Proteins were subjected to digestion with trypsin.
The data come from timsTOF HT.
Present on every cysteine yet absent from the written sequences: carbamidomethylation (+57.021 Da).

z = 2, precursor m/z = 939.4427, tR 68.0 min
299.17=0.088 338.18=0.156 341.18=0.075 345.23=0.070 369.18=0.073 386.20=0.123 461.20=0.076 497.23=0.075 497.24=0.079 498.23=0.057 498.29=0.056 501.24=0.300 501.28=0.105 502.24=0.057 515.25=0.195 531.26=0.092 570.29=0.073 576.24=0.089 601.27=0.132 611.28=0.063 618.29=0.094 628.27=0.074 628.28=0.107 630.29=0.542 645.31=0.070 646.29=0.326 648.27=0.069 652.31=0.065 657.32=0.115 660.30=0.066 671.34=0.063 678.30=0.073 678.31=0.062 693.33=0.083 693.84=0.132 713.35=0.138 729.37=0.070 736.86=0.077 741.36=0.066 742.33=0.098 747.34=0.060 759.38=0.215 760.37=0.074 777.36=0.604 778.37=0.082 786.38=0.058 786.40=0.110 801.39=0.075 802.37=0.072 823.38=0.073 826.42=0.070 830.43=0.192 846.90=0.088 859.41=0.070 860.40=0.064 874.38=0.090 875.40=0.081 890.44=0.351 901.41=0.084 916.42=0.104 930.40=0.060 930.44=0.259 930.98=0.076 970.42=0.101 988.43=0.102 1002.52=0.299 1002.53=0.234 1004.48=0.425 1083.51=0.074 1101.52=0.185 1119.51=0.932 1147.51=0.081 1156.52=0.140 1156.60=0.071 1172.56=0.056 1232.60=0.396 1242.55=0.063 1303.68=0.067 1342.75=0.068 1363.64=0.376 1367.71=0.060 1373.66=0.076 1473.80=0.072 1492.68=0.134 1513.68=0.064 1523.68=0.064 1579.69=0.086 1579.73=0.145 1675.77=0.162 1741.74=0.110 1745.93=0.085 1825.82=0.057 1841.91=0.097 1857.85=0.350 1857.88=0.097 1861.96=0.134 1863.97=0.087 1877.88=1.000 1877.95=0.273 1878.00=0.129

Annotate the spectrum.
338.18: y2 +YR, 501.24: y3 +Y, 630.29: y4 +E, 777.36: y5 +F, 890.44: y6 +L, 1004.48: y7 +N, 1119.51: y8 +D, 1232.60: y9 +I, 1363.64: y10 +M, 1492.68: y11 +E, 1579.73: y12 +S, 846.90: y13++ +L, 299.17: b3 +GQL, 386.20: b4 +S, 515.25: b5 +E, 646.29: b6 +M, 759.38: b7 +I, 988.43: b9 +DN, 1101.52: b10 +L, 1675.77: y13-NH3, 369.18: b4-NH3, 497.24: b5-H2O, 628.27: b6-H2O, 741.36: b7-H2O, 970.42: b9-H2O, 1083.51: b10-H2O, 1523.68: b13-NH3, 930.44: parent-H2O++, 1877.88: parent

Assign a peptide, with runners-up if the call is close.
GQLSEMIDNLFEYYR
Posterior probability: 0.99